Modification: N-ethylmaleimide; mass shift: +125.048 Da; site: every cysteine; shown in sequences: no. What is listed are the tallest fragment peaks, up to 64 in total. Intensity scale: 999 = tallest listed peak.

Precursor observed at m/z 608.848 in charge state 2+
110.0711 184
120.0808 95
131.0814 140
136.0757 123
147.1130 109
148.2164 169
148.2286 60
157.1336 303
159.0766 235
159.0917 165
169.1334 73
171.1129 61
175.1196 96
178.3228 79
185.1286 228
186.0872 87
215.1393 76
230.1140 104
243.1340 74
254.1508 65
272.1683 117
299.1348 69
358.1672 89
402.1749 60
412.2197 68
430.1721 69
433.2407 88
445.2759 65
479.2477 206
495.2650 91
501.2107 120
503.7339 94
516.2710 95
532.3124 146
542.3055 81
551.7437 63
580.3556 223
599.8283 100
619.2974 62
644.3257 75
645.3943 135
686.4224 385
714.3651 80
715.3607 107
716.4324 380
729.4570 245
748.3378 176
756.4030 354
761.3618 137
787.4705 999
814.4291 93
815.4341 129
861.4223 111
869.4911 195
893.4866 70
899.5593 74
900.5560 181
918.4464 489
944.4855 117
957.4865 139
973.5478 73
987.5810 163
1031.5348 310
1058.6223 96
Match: SAASLTGALGGALK
Estimated probability: 0.99
Theoretical neutral mass: 1215.6823 Da | Bond coverage: 8 of 13 | Stretches of unproven order: S1-A2, G7-L9, G10-A12
Fragment matches:
110.0711 184 n/a
120.0808 95 n/a
131.0814 140 a2
136.0757 123 n/a
147.1130 109 y1
148.2164 169 n/a
148.2286 60 n/a
157.1336 303 n/a
159.0766 235 b2
159.0917 165 n/a
169.1334 73 n/a
171.1129 61 n/a
175.1196 96 n/a
178.3228 79 n/a
185.1286 228 n/a
186.0872 87 internal-GGA
215.1393 76 n/a
230.1140 104 b3
243.1340 74 n/a
254.1508 65 n/a
272.1683 117 n/a
299.1348 69 b4-H2O
358.1672 89 n/a
402.1749 60 n/a
412.2197 68 b5-H2O
430.1721 69 n/a
433.2407 88 n/a
445.2759 65 y5
479.2477 206 n/a
495.2650 91 n/a
501.2107 120 n/a
503.7339 94 n/a
516.2710 95 n/a
532.3124 146 n/a
542.3055 81 n/a
551.7437 63 n/a
580.3556 223 n/a
599.8283 100 n/a
619.2974 62 n/a
644.3257 75 n/a
645.3943 135 n/a
686.4224 385 y8
714.3651 80 n/a
715.3607 107 n/a
716.4324 380 n/a
729.4570 245 n/a
748.3378 176 n/a
756.4030 354 n/a
761.3618 137 n/a
787.4705 999 y9
814.4291 93 n/a
815.4341 129 n/a
861.4223 111 n/a
869.4911 195 n/a
893.4866 70 n/a
899.5593 74 n/a
900.5560 181 y10
918.4464 489 n/a
944.4855 117 n/a
957.4865 139 b12
973.5478 73 n/a
987.5810 163 y11
1031.5348 310 n/a
1058.6223 96 y12
Apparently also in the isolation window: RTGNIVDIPVGPDM[Oxidation]LGR [z=3] - y1 175.1196, b5 542.3055, b7 756.4030, y7 761.3618, b8 869.4911

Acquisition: The study's record names Yarrowia lipolytica and Rhodotorula toruloides. Sample conditions: strain: IFO0880; material: cells; method: label-free data-dependent acquisition, Orbitrap Fusion Lumos. The digestion used trypsin. Fragmentation used: HCD.